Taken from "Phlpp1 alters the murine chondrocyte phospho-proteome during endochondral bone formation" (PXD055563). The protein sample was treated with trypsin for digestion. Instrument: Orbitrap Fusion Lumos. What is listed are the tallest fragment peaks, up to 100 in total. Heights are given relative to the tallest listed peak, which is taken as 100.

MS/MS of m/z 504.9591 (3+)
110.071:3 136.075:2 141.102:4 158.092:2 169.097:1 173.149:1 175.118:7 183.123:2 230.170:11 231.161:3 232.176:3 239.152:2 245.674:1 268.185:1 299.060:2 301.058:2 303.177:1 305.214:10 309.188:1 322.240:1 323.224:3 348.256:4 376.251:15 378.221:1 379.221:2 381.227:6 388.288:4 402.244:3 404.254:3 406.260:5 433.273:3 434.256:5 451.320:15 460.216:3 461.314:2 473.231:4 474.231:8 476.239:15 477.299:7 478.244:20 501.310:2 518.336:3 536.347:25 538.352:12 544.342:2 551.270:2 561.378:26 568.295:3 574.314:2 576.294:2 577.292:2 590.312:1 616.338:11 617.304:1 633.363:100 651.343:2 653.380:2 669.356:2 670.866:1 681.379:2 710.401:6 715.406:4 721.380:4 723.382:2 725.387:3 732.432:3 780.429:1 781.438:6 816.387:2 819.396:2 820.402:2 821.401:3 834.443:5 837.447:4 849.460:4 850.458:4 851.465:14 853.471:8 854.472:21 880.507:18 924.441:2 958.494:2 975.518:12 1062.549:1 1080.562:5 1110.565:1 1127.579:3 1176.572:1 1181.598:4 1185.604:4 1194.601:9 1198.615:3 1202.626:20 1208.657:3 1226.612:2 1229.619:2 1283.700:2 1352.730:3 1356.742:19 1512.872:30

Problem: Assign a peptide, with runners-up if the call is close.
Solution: [TMTpro]-RGN[Deamidated]VAGDSK[TMTpro]
Confidence: firm
Alternatives: none in contention

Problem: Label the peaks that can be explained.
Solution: 231.161 -> b1++, 305.214 -> intact tag, 451.320 -> y1+, 461.314 -> b1+, 501.310 -> b2-NH3+, 518.336 -> b2+, 538.352 -> y2+, 616.338 -> b3-NH3+, 633.363 -> b3+, 653.380 -> y3+, 710.401 -> y4+, 715.406 -> b4-NH3+, 732.432 -> b4+, 781.438 -> y5+, 880.507 -> y6+, 958.494 -> b7-NH3+, 975.518 -> b7+, 1062.549 -> b8+

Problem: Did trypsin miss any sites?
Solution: The sequence shows 1: after R1.

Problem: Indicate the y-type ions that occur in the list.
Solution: y1, y2, y3, y4, y5 and y6.

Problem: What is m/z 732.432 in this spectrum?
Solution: m/z: 732.432 | Ion: b4+ | Description: the first 4 residues (RGNV), charge 1+

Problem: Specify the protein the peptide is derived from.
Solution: Elongation factor 1-alpha 1 (Eef1a1, P10126), residues 322 to 330.